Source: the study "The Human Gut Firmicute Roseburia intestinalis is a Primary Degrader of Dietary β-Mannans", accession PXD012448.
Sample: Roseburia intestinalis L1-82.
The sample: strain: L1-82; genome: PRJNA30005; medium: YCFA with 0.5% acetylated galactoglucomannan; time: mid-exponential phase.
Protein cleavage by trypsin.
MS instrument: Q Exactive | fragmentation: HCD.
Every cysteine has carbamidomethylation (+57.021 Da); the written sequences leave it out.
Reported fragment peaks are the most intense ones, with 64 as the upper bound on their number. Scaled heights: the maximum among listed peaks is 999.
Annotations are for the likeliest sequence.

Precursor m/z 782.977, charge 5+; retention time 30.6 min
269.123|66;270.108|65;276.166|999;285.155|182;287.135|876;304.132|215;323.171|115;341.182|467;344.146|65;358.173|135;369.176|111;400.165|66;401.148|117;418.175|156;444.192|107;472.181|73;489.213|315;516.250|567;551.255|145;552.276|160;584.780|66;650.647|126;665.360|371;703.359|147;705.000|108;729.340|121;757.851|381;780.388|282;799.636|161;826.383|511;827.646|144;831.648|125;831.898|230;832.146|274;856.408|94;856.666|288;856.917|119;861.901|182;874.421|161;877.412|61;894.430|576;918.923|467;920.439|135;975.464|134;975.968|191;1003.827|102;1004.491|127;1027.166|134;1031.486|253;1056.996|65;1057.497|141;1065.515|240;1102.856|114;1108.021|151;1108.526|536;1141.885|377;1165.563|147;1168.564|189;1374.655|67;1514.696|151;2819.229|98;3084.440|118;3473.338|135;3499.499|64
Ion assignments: 276.166 [y2] | 287.135 [int. TNA] | 894.430 [y7] | 516.250 [y8^2+] | 1108.526 [y29^3+] | 826.383 [y14^2+] | 918.923 [y16^2+] | 757.851 [y13^2+] | 665.360 [y5] | 489.213 [b5] | 780.388 [y6] | 1031.486 [y8] | 1065.515 [y28^3+] | 304.132 [b3] | 975.968 [y17^2+ M+1] | 861.901 [y15^2+] | 285.155 [int. NAV] | 552.276 [y4] | 418.175 [b4] | 1514.696 [y13] | 551.255 [y14^3+] | 1057.497 [y18^2+ M+1] | 1027.166 [y27^3+] | 975.464 [y17^2+] | 650.647 [y17^3+] | 729.340 [y12^2+] | 401.148 [b4-NH3] | 705.000 [y18^3+] | 472.181 [b5-NH3] | 400.165 [b4-H2O] | 584.780 [y9^2+] | 269.123 [int. TNA-H2O] | 1056.996 [y18^2+] | 344.146 [int. VED] | 877.412 [y7-NH3]
Call: AMTNAVEDAGIRPEEITYINAHGTSTHHNDLFETR
Conf.: 0.99
Modifications: none | Molecular formula: C166H256N50O58S | Matched intensity: 67% | Cleavages seen: 20 of 34 | Protein match: 3-oxoacyl-[acyl-carrier-protein] synthase 2 (fabF, A0AAQ2Z629) | Precursor neutral mass: 3909.849 Da